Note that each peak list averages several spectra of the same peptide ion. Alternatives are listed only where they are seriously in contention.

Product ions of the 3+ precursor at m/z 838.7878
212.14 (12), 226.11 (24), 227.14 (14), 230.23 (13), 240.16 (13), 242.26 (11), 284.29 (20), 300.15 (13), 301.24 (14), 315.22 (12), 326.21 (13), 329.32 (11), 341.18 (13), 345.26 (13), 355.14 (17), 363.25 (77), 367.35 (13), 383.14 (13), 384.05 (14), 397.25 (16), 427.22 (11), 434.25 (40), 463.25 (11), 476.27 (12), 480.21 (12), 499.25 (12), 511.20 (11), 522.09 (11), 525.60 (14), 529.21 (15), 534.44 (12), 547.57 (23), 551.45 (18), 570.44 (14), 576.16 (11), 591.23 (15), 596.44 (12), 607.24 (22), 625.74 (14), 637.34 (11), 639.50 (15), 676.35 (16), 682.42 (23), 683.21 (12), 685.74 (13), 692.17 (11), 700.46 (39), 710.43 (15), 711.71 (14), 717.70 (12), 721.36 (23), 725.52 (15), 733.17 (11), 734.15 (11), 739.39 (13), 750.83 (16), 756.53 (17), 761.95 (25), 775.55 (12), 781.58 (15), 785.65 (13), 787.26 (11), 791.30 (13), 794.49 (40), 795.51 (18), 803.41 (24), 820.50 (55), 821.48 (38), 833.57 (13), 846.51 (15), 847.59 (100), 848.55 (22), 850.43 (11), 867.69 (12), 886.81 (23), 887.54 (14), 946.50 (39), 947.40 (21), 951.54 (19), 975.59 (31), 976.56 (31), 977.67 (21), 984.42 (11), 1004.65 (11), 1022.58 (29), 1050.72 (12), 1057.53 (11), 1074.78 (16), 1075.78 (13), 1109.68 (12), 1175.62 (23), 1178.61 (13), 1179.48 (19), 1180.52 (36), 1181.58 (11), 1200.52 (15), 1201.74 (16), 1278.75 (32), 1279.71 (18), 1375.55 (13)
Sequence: L(+6)KDFEAQLASTETQVGNEL(+6)APLK - 0.99
Chemical formula: C98[13C]12H180N28O38; Explained intensity: 31%; Backbone bonds with an ion: 12 of 22; Species: Escherichia coli; Residues whose order the peaks leave open: L1-D3, F4-E5, Q7-L8, T11-E12, G16-N17, L19-K23
Peak identities: 547.57 [y5], 676.35 [y6], 847.59 [y8], 946.50 [y9], 1074.78 [y10], 1175.62 [y11], 363.25 [b3], 639.50 [b5], 710.43 [b6], 951.54 [b8], 476.27 [b8++], 1022.58 [b9], 1109.68 [b10], 984.42 [b18++], 230.23 [b2-H2O], 345.26 [b3-H2O], 820.50 [b7-H2O], 1004.65 [b9-H2O], 975.59 [b18-H2O++], 848.55 [y8 isotope], 947.40 [y9 isotope], 1075.78 [y10 isotope]

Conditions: Derived from Escherichia coli. Fragmentation mode: HCD. Low-resolution MS/MS; allow 0.5 m/z on fragment masses.